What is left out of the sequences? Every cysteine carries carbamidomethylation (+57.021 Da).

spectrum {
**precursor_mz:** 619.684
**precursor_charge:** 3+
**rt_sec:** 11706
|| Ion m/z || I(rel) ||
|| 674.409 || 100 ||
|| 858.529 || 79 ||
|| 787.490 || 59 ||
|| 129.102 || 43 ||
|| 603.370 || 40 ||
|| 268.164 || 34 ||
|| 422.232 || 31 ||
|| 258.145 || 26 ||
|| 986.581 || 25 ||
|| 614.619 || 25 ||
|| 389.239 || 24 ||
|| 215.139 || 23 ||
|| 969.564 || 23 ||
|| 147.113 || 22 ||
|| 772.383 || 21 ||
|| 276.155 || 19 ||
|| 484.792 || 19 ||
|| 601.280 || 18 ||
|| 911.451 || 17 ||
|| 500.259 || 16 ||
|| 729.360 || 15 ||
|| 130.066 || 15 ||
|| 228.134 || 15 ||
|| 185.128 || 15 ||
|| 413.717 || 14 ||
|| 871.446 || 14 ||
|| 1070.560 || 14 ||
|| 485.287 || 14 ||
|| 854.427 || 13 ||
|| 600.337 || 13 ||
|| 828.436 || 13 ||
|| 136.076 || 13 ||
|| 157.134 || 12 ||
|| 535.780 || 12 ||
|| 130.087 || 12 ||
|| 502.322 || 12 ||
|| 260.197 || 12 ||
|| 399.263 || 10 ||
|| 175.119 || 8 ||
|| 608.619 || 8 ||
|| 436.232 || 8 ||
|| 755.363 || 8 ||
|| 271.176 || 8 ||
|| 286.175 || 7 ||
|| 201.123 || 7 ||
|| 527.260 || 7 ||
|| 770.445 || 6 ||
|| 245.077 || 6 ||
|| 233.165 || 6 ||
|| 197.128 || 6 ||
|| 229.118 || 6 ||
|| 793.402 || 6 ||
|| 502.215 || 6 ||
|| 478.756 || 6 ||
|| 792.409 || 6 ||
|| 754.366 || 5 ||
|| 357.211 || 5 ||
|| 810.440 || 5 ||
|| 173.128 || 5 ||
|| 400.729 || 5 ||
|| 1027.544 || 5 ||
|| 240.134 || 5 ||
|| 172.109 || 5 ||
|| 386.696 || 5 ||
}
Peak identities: 129.102 y1-H2O, 130.066 y2-NH3++, 130.087 y1-NH3, 147.113 y1, 157.134 internal AI-CO, 185.128 internal AI, 197.128 internal TL-H2O, 201.123 internal EV-CO, 215.139 internal TL, 228.134 internal VQ, 229.118 internal EV, 245.077 internal ED, 258.145 y2-H2O, 268.164 internal IAT-H2O, 271.176 b2, 276.155 y2, 286.175 internal IAT, 357.211 internal AIAT, 386.696 b6++, 389.239 y3, 399.263 internal IATL, 436.232 b7++, 484.792 y9-H2O++, 485.287 y9-NH3++, 500.259 b8++, 502.215 internal KEDE, 502.322 y4, 527.260 b9-NH3++, 535.780 b9++, 603.370 y5, 674.409 y6, 754.366 b6-H2O, 755.363 b6-NH3, 772.383 b6, 787.490 y7, 854.427 b7-NH3, 858.529 y8, 871.446 b7, 969.564 y9-NH3, 986.581 y9, 1070.560 b9
Shortlist:
  [Carbamyl]-VKKEDEVQAIATLIEK: near certain
PTMs: carbamylation on the N-terminus | Formula: C81H141N21O28 | Calculated mass: 1856.0255 Da | Backbone bonds with an ion: 11 of 15 | Source protein: Coiled-coil domain-containing protein 43 (CCDC43, Q96MW1) | Measured neutral mass: 1856.030 Da | Order not shown by the fragments: V1-K2, K3-E6

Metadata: Organism of origin: Homo sapiens. Sample conditions: strain: LoVo. Proteins were cut into peptides with trypsin. Precursor fragmentation: HCD.